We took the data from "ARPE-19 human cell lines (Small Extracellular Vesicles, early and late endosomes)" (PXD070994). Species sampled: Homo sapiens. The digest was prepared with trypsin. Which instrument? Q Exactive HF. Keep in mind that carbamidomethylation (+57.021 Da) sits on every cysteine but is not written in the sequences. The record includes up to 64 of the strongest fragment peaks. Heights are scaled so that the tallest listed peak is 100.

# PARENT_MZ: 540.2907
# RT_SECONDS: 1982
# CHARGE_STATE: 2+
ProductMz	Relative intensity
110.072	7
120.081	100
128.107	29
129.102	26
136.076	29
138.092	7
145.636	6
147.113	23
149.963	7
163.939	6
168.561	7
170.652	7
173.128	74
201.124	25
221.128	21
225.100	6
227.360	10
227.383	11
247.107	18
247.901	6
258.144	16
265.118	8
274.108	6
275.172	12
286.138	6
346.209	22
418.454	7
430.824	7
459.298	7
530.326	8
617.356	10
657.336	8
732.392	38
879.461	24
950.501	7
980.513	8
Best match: VTFN(deam)SALAQK
Reliability: secure, 99%
Other candidates: n/a
Modifications: deamidation on N4 | Molecular formula: C48H78N12O16 | Precursor error: +0.9 ppm | Matched intensity: 63% | Cleavages seen: 9 of 9 | Protein: Integral membrane protein 2B (ITM2B, Q9Y287) | Organism: Homo sapiens | Precursor neutral mass: 1078.567 Da | Residues whose order the peaks leave open: none
Peaks accounted for:
y1 +K 147.113
y2 +Q 275.172
y3 +A 346.209
y4 +L 459.298
y5 +A 530.326
y6 +S 617.356
y7 +N(deam) 732.392
y8 +F 879.461
y9 +T 980.513
b2 +VT 201.124
y1-H2O 129.102
y2-NH3 258.144
a2 173.128
Imm-F 120.081